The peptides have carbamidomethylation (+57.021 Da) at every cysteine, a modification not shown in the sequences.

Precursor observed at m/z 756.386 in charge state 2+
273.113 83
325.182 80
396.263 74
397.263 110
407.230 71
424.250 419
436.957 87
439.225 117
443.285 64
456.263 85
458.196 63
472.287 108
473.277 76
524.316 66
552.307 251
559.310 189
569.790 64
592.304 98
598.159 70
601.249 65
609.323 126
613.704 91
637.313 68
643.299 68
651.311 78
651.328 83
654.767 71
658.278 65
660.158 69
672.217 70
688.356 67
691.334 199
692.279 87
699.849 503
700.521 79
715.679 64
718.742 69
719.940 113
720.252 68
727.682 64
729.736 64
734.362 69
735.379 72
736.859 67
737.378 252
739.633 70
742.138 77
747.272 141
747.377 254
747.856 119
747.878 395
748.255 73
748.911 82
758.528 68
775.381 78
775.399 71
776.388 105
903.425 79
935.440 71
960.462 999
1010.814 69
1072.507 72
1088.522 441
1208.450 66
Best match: LPNVQGQSESPSIR (very high)
Modified residues: none
Formula: C63H106N20O23
Explained intensity: 59%
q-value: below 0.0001
Observed mass: 1510.757 Da
Order not shown by the fragments: P11-R14
Explained peaks: b3+ = 325.182; b4-NH3+ = 407.230; b4+ = 424.250; internal-PNVQ = 439.225; y4+ = 472.287; a5+ = 524.316; b5+ = 552.307; y5+ = 559.310; b6-NH3+ = 592.304; b6+ = 609.323; y12++ = 651.328; y6+ = 688.356; y13-NH3++ = 691.334; y13++ = 699.849; b7+ = 737.378; precursor-H2O++ = 747.377; precursor-NH3++ = 747.878; y7+ = 775.399; b9-H2O+ = 935.440; y9+ = 960.462; y10+ = 1088.522

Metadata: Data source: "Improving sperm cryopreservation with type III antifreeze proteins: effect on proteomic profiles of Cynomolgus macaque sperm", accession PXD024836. Experimental condition: organism: Macaca fascicularis; material: sperm. Digestion: trypsin. Spectra were acquired on timsTOF Pro.